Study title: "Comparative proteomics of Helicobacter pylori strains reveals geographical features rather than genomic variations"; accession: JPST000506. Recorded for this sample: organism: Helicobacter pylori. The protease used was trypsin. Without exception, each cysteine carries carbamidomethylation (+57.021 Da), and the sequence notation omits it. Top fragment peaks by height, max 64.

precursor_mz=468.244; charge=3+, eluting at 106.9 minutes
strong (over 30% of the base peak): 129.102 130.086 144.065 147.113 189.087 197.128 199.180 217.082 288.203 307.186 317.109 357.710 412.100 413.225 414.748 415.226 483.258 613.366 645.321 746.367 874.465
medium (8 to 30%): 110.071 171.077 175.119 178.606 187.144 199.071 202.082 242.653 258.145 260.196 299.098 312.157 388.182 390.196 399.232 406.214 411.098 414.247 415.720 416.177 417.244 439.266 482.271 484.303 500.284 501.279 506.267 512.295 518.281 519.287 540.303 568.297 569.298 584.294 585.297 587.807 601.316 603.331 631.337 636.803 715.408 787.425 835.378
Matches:
  IN[+0.9840]SNVKDGAINEK - 0.98
Intensity explained: 25%; Backbone bonds with an ion: 7 of 12; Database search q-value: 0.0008; Organism: Helicobacter pylori; Order not shown by the fragments: S3-V5, G8-I10, N11-E12
Assigned peaks: 129.102 -> y_1-H2O; 130.086 -> y_1-NH3; 147.113 -> y_1; 258.145 -> y_2-H2O; 390.196 -> y_3; 587.807 -> y_11 2+; 631.337 -> y_6; 636.803 -> y_12-NH3 2+; 645.321 -> y_12 2+; 746.367 -> y_7; 874.465 -> y_8